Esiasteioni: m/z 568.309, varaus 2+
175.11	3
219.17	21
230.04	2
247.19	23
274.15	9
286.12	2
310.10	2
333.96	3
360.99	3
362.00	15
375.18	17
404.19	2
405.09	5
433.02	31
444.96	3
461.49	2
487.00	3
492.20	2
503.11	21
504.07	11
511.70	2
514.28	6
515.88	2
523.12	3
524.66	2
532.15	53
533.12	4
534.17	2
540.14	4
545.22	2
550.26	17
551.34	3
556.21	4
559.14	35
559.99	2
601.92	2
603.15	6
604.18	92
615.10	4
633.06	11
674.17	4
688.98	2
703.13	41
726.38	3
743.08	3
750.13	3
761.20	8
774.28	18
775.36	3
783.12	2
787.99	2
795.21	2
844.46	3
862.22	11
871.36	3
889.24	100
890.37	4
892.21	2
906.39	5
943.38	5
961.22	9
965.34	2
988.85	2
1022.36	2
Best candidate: FVDAVTQTVR
Assignment confidence: confident
Elemental formula: C50H82N14O16
Calculated monoisotopic mass: 1134.6033 Da
Precursor neutral mass: 1134.603 Da
Ion assignments:
ion	m/z
y2	274.15
a3	333.96
b3	362.00
y3	375.18
a4	405.09
b4	433.02
y4	503.11
b5	532.15
b5 13C	533.12
prec-H2O 2+	559.14
y5	604.18
b6-H2O	615.10
b6	633.06
y6	703.13
b7	761.20
y7	774.28
y7 13C	775.36
b8	862.22
y8-H2O	871.36
y8	889.24
y8 13C	890.37
b9-H2O	943.38
b9	961.22

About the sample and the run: Enzyme: trypsin. Setup: Orbitrap Fusion Lumos, CID. Fragment masses are of low resolution, good to about 0.5 m/z.